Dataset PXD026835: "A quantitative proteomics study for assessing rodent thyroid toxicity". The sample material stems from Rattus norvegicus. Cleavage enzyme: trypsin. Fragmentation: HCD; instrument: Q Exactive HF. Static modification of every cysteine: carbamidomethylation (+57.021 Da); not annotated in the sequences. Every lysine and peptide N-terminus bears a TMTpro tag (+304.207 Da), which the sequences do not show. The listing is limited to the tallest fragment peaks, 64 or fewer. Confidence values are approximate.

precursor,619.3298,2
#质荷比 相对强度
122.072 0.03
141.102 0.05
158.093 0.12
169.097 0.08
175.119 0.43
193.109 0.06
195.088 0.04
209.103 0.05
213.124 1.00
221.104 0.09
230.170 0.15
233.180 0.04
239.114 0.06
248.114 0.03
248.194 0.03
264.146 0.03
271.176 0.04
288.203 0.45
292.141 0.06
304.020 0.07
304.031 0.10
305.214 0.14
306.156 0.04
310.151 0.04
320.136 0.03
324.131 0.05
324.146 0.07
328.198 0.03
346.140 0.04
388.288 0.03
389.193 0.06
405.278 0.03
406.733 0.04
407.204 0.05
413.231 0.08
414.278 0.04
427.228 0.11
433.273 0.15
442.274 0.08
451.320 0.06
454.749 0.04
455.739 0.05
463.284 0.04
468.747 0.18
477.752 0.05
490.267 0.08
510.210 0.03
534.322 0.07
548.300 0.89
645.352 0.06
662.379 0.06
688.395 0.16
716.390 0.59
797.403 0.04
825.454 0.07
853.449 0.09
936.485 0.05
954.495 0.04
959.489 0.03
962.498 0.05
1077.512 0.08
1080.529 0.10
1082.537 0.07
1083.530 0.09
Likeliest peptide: QDPAHTAPP
Conf.: 98%
Molecular formula: C48[13C]7H85N13[15N]2O17
Mass error: +2.2 ppm
Matched intensity: 57%
Backbone bonds with an ion: 7 of 8
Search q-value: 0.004
From protein: Protein phosphatase 1 regulatory subunit 14A (Ppp1r14a, Q99MC0)
Protein positions: 139-147
Organism: Rattus norvegicus
Precursor neutral mass: 1236.645 Da
Residues whose order the peaks leave open: none
Interpreted peaks: {"internal PA-CO": 141.102, "internal PA": 169.097, "internal AH": 209.103, "y2": 213.124, "internal HT-H2O": 221.104, "internal HT": 239.114, "internal AHT-H2O": 292.141, "tag ion": 305.214, "internal PAH": 306.156, "internal AHT": 310.151, "a1": 405.278, "internal PAHT": 407.204, "b5²⁺": 427.228, "b1": 433.273, "b6-H2O²⁺": 468.747, "b6²⁺": 477.752, "b2": 548.300, "b3": 645.352, "a4": 688.395, "b4": 716.390, "a5": 825.454, "b5": 853.449, "b6-H2O": 936.485, "b6": 954.495}